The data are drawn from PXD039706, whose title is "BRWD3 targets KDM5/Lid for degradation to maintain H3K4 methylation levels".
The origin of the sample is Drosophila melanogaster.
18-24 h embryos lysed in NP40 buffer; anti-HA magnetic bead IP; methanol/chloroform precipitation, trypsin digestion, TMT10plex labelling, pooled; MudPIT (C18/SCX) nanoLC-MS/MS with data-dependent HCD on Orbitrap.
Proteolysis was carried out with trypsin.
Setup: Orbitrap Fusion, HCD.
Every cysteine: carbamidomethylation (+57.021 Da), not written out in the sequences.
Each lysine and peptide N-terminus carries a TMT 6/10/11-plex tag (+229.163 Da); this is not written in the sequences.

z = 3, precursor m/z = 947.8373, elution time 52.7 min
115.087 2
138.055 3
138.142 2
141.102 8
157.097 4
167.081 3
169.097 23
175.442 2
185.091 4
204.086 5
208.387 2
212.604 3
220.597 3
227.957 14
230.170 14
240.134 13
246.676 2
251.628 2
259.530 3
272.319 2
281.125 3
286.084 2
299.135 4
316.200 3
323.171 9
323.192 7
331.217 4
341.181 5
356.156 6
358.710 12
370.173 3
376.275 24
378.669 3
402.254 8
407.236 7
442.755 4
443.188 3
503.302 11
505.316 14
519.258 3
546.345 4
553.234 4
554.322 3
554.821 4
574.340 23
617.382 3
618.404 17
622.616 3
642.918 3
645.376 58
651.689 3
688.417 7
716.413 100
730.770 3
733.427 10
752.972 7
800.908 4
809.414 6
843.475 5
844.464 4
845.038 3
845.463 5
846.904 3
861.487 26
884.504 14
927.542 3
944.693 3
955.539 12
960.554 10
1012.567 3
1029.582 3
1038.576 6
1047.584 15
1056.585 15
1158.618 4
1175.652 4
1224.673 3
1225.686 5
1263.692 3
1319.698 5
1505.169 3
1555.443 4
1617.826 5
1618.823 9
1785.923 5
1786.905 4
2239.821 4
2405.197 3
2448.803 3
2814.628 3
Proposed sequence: TATAAAPAATPAPSNGSQSVQDLEK - very strong
Monoisotopic mass: 2840.4922 Da | Bond coverage: 19 of 24 | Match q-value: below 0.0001 | Species: Drosophila melanogaster | Neutral mass: 2840.490 Da
Annotation:
376.28: y1
505.32: y2
618.40: y3
733.43: y4
861.49: y5
960.55: y6
1047.58: y7
1175.65: y8
1319.70: y10
1617.83: y13
809.41: y13++
1785.92: y15
331.22: b1
402.25: b2
503.30: b3
574.34: b4
645.38: b5
716.41: b6
884.50: b8
955.54: b9
1056.59: b10
1224.67: b12
843.48: y5-H2O
844.46: y5-NH3
1029.58: y7-H2O
1158.62: y8-NH3
800.91: y13-NH3++
1038.58: b10-H2O
546.35: a4
617.38: a5
688.42: a6
927.54: a9
141.10: internal AP-CO
157.10: internal PS-CO
167.08: internal PS-H2O
169.10: internal AP
185.09: internal PS
240.13: internal AAP
281.13: internal PSN-H2O
299.14: internal PSN
341.18: internal PAAT
356.16: internal PSNG
370.17: internal APSN
443.19: internal PSNGS
230.17: cleaved tag
1618.82: y13 M+1